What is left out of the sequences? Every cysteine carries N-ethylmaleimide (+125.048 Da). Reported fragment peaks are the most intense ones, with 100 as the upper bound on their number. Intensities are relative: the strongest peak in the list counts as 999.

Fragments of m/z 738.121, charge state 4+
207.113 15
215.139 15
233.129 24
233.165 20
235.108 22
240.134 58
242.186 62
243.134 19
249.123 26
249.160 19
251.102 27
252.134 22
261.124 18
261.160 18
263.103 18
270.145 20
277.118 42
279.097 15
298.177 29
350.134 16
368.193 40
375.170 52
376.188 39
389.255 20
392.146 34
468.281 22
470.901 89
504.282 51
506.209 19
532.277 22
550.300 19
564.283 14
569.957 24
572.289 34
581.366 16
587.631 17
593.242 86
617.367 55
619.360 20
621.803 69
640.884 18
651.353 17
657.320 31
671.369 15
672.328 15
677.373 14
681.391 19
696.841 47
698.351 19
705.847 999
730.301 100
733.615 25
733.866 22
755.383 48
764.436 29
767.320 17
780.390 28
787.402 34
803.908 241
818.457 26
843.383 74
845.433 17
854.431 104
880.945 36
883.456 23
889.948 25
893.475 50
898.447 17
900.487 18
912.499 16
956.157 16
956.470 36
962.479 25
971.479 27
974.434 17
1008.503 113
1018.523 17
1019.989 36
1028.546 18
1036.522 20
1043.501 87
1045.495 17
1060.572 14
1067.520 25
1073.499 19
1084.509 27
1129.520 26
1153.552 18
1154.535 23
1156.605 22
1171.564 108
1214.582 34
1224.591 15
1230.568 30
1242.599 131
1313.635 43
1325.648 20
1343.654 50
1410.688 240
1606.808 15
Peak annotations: 375.170: y2+ +CK, 506.209: y3+ +M, 593.242: y4+ +S, 730.301: y5+ +H, 843.383: y6+ +L, 956.470: y7+ +L, 1043.501: y8+ +S, 1313.635: y11+ +AAQ, 657.320: y11++, 1410.688: y12+ +P, 705.847: y12++, 470.901: y12+++, 755.383: y13++ +V, 1606.808: y14+ +P, 803.908: y14++, 569.957: y15+++ +T, 971.479: y17++ +YA, 242.186: b2+ +LK, 389.255: b3+ +F, 504.282: b4+ +D, 617.367: b5+ +I, 764.436: b6+ +F, 893.475: b7+ +E, 1008.503: b8+ +D, 1171.564: b9+ +Y, 1242.599: b10+ +A, 621.803: b10++, 1343.654: b11+ +T, 672.328: b11++, 854.431: b15++, 889.948: b16++ +A, 696.841: y12-H2O++, 962.479: y17-H2O++, 1019.989: y18-H2O++, 1084.509: y19-H2O++, 1214.582: y21-H2O++, 1153.552: b9-H2O+, 1154.535: b9-NH3+, 1224.591: b10-H2O+, 1325.648: b11-H2O+, 845.433: b15-H2O++, 880.945: b16-H2O++, 733.615: parent-H2O++++, 733.866: parent-NH3++++, 207.113: int. YA-CO, 233.165: int. IF-CO, 235.108: int. YA, 240.134: int. PAA, 249.123: int. FE-CO, 251.102: int. DY-CO, 252.134: int. ATP-H2O, 261.160: int. IF, 263.103: int. FD, 270.145: int. ATP, 277.118: int. FE, 279.097: int. DY, 298.177: int. TPV, 350.134: int. DYA, 368.193: int. PAAQ, 376.188: int. FDI, 392.146: int. FED
Candidate sequences: {"LKFDIFEDYATPVPAAQSLLHSMCK": "confident, 99%"}
Molecular formula: C135H205N31O39S2
Explained intensity: 83%
Bond coverage: 22 of 24
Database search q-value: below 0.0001
Source protein: GH01576p (msk, Q86NK4)
Taxon: Drosophila melanogaster
Observed mass: 2948.455 Da
Order taken from the database: L1-K2, C24-K25

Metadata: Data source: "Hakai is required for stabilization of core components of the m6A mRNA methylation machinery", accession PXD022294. Species: Drosophila melanogaster. Conditions of this sample: strain: S2R+; material: cells; genotype: control knockdown (lacZ dsRNA). Proteolysis was carried out with trypsin. Acquired on Q Exactive Plus with HCD.